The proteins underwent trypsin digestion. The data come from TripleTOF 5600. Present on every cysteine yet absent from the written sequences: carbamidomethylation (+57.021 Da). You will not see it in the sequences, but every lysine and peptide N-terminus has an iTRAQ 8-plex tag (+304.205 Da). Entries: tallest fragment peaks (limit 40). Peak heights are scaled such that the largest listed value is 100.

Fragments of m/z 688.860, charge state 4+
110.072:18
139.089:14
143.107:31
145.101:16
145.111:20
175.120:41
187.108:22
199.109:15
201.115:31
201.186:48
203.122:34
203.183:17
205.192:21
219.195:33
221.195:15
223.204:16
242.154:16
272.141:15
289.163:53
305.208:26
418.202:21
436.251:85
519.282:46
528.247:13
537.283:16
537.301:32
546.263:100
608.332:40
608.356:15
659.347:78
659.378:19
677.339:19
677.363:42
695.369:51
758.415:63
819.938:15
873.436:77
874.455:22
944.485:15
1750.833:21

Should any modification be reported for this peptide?
No reportable modification.

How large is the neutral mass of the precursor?
Taking the proton mass 1.00728 off the m/z and then multiplying by 4 gives 2751.411 Da.

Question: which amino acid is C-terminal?
Arginine, written R.

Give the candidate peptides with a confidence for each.
MTASPPKDSDQLDVIQENR
Estimated confidence: very high, 99%

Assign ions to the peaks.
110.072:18 ?
139.089:14 ?
143.107:31 ?
145.101:16 ?
145.111:20 ?
175.120:41 y1
187.108:22 ?
199.109:15 ?
201.115:31 ?
201.186:48 ?
203.122:34 ?
203.183:17 ?
205.192:21 ?
219.195:33 ?
221.195:15 ?
223.204:16 ?
242.154:16 ?
272.141:15 ?
289.163:53 y2
305.208:26 ?
418.202:21 y3
436.251:85 b1
519.282:46 b2-H2O
528.247:13 y4-H2O
537.283:16 ?
537.301:32 b2
546.263:100 y4
608.332:40 b3
608.356:15 ?
659.347:78 y5
659.378:19 ?
677.339:19 ?
677.363:42 b4-H2O
695.369:51 b4
758.415:63 y6
819.938:15 b10(2+)
873.436:77 y7
874.455:22 ?
944.485:15 ?
1750.833:21 ?